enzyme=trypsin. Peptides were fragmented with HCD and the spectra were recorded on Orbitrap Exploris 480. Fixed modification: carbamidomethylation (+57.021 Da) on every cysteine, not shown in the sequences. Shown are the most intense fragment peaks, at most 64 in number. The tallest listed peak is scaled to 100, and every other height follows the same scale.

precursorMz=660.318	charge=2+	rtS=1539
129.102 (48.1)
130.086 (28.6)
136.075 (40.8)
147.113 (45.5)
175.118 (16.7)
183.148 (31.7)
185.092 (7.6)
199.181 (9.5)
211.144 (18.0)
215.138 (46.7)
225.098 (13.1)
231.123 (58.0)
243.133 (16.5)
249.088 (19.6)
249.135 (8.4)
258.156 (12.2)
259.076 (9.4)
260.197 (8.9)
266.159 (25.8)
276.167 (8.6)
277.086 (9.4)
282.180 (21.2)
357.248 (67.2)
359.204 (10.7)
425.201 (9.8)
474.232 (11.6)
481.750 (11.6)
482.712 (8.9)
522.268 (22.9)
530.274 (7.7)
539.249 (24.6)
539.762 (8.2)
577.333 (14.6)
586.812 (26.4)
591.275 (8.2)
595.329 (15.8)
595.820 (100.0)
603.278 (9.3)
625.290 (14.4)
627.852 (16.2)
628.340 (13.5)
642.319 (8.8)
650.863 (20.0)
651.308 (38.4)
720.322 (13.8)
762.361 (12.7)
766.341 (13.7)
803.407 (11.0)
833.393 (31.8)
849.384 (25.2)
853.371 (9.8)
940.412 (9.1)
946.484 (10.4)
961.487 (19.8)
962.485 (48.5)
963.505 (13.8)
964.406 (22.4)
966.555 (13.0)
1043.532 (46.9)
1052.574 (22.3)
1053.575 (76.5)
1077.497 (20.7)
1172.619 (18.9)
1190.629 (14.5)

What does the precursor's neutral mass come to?
Neutral mass = 2 × (m/z − 1.00728) = 1318.621 Da.

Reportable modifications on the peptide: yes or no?
No reportable modification.

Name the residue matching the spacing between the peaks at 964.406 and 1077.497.
They sit 113.091 apart, and that matches leucine or isoleucine (L/I) (residue mass 113.084).

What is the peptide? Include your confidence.
EILDSHSDFTR
Estimated probability: 99%

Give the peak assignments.
y1 = 175.118; a2 = 215.138; b2 = 243.133; y2-H2O = 258.156; y2 = 276.167; y7^2+ = 425.201; y8^2+ = 482.712; y9^2+ = 539.249; y5 = 625.290; parent-H2O^2+ = 651.308; y6 = 762.361; y7 = 849.384; y8 = 964.406; y9 = 1077.497

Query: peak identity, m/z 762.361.
The peak at m/z 762.361 is assigned to y6, which represents the last 6 residues (HSDFTR), charge 1+.